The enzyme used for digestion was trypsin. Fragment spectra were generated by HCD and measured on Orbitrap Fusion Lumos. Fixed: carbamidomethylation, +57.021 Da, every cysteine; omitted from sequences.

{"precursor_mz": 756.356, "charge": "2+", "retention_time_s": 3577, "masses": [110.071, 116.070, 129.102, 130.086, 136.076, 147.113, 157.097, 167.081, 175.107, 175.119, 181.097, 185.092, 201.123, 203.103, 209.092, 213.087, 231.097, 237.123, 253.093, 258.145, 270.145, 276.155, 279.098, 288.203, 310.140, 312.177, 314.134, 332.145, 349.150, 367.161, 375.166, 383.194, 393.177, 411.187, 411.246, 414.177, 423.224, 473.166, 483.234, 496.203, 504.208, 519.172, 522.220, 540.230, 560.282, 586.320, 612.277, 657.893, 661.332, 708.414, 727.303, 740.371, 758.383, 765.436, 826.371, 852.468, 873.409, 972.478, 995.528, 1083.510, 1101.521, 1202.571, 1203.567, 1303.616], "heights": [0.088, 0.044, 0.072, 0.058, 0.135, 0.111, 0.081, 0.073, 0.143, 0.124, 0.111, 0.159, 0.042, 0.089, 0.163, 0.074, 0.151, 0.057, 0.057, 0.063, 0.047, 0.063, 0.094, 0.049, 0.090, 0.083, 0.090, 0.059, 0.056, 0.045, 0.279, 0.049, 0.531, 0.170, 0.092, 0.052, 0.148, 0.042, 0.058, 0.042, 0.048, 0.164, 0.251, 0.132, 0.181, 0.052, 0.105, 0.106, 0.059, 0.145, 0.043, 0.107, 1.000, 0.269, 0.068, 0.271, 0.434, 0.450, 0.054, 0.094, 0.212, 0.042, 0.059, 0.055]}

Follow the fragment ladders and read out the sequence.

Precursor m/z 756.356, charge 2+, neutral mass 1510.697 Da.

Take water plus a proton (19.018) as the start and read the y series from the C-terminus:
y1 147.113: +128.095 = K
y2 276.155: +129.042 = E
y3 423.224: +147.069 = F
y4 560.282: +137.058 = H
y5 661.332: +101.050 = T
y6 758.383: +97.051 = P
y7 873.409: +115.026 = D
y8 972.478: +99.069 = V
y9 1101.521: +129.043 = E
y10 1202.571: +101.050 = T
y11 1303.616: +101.045 = T
Difference between MH+ and the last y ion: 208.09 = a gap that could be A + H

b series, read from the N-terminus, beginning at a proton (1.007):
b2 209.092: +208.085 = a gap that could be A + H
b3 310.140: +101.048 = T
b4 411.187: +101.047 = T
b5 540.230: +129.043 = E

That gives [gap 208.085]TTEVDPTHFEK; these steps do not settle the rest.

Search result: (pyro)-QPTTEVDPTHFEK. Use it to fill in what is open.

208.085 = (pyro)-QP (calculated 208.085)
Its calculated mass is 1510.694 Da, and the precursor gives 1510.697.

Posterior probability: 99%
Peak labels:
ion	m/z
y6	758.383
b4-H2O	393.177
y8	972.478
y7	873.409
b5-H2O	522.220
y9	1101.521
y4	560.282
b4	411.187
b2	209.092
int DP-CO	185.092
int TE	231.097
y3	423.224
int TT-CO	175.107
b5	540.230
y1	147.113
a2	181.097
y6-H2O	740.371
int PTHFE	612.277
y9-H2O	1083.510
int DPT	314.134
b3	310.140
int TT	203.103
H immonium	110.071
int DP	213.087
y1-H2O	129.102
y2-H2O	258.145
y2	276.155
y5	661.332
y10 M+1	1203.567
int TTE	332.145
y1-NH3	130.086
int PTHF	483.234
y11	1303.616
int HFE	414.177
a4	383.194
y10	1202.571